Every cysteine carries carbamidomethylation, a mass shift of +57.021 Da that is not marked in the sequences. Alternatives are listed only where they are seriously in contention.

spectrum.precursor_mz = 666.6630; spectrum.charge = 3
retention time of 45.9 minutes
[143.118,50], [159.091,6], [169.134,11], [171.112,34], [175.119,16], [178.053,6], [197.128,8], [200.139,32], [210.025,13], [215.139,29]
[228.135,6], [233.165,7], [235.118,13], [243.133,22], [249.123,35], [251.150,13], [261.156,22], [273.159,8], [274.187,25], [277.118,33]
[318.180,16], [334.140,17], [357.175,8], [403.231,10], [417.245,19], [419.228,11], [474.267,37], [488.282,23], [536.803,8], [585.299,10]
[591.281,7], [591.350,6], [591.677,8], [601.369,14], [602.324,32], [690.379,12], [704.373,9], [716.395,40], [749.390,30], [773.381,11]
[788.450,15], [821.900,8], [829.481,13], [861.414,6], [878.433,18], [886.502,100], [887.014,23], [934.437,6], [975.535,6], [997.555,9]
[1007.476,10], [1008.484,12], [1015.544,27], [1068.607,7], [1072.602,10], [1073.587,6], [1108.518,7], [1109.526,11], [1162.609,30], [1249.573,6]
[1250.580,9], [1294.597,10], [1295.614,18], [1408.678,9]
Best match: IENPHLWTEEFQAEVR
Assignment confidence: confident
Modifications: none; Calculated monoisotopic mass: 1996.9643 Da; Explained intensity: 30%; Order taken from the database: I1-E2, P4-H5
Annotated peaks: imm(W) 159.09 | y1 175.12 | a2 215.14 | b2 243.13 | y2 274.19 | b3 357.18 | y3 403.23 | y4 474.27 | y5-NH3 585.30 | b5 591.28 | y5 602.32 | b6 704.37 | y6 749.39 | y7-NH3 861.41 | y7 878.43 | y15-NH3++ 934.44 | y8 1007.48 | y8 iso1 1008.48 | y9 1108.52 | b10 1249.57 | b10 iso1 1250.58 | y10 1294.60
Likely co-fragmented peptide: AVFEGIDIAGVNK, charge 2, m/z 666.86; its peaks: b2 171.11 | y2 261.16 | b3 318.18 | y4 417.25 | y5 488.28 | y7 716.40 | y8 829.48 | y9 886.50 | y10 1015.54 | y11 1162.61

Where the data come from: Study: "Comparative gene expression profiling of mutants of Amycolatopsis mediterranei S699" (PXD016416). Source species: Amycolatopsis mediterranei S699. The sample: material: cells. Proteolysis was carried out with trypsin. Run on Q Exactive.